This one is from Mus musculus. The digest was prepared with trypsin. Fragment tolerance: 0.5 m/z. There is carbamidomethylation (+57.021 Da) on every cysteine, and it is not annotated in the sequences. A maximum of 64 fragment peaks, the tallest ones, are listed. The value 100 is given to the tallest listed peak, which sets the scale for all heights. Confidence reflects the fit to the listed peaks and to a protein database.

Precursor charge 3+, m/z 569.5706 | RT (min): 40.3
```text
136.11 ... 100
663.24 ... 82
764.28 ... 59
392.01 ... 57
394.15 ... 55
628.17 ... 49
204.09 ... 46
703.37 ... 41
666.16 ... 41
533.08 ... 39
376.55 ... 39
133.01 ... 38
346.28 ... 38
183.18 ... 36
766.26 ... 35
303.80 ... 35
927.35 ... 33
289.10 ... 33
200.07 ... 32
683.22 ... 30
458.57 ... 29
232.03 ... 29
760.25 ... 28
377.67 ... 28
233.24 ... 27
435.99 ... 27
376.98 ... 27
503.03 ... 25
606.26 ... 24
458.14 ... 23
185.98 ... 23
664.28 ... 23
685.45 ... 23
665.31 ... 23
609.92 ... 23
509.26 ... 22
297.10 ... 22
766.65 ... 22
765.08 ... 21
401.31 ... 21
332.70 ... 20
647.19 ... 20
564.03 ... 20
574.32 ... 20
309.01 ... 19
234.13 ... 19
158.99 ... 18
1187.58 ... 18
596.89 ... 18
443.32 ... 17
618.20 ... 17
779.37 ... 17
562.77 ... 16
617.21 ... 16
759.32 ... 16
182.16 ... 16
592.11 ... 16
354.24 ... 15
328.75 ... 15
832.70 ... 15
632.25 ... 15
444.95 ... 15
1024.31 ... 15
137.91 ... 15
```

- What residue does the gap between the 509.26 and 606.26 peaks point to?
  Difference 97.00, in line with proline (P) (residue mass 97.05).

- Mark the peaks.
  y2 (234.13); y3 (394.15); y4 (509.26); y5 (606.26); y5^2 (303.80); y6 (663.24); y7 (764.28); y8 (927.35); y9 (1024.31); y10 (1187.58); b2 (232.03); b3 (392.01); b5 (683.22); b5-NH3 (666.16); a1 (133.01); a2 (204.09); Y immonium (136.11); y6 isotope (664.28); y7 isotope (765.08)

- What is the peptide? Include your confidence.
  CACKYPYTGPDCSK
Probability correct: 0.99